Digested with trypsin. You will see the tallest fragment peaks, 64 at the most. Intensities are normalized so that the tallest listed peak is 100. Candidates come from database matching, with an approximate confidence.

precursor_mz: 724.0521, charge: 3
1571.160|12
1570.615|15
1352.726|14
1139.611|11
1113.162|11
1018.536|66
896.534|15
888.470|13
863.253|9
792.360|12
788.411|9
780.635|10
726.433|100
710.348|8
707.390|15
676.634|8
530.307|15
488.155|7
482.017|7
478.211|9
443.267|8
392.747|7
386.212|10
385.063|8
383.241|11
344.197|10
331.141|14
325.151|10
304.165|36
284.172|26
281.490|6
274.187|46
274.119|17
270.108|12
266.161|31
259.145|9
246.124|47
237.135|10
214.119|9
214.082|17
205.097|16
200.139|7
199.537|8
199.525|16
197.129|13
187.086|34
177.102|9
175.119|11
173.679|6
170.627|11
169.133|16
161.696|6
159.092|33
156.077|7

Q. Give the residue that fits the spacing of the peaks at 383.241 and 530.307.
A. Gap of 147.066 observed, consistent with residue mass 147.068 for phenylalanine (F).

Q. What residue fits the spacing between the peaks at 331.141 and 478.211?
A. Subtraction gives 147.070, which matches the residue mass of phenylalanine (F) (147.068).

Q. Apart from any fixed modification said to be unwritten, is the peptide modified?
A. None to report.

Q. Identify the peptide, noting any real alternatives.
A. SWGFVLQGGVDQGLPVFVHK
Match confidence: firm

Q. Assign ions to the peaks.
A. 284.172 y2 | 383.241 y3 | 530.307 y4 | 726.433 y6 | 896.534 y8 | 1139.611 y10 | 1352.726 y13 | 274.119 b2 | 331.141 b3 | 478.211 b4 | 266.161 y2-H2O | 246.124 a2 | 214.119 int GGV | 304.165 int GFV | 344.197 int PVF | 443.267 int PVFV | 159.092 immonium W

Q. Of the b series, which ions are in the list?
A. b2, b3 and b4.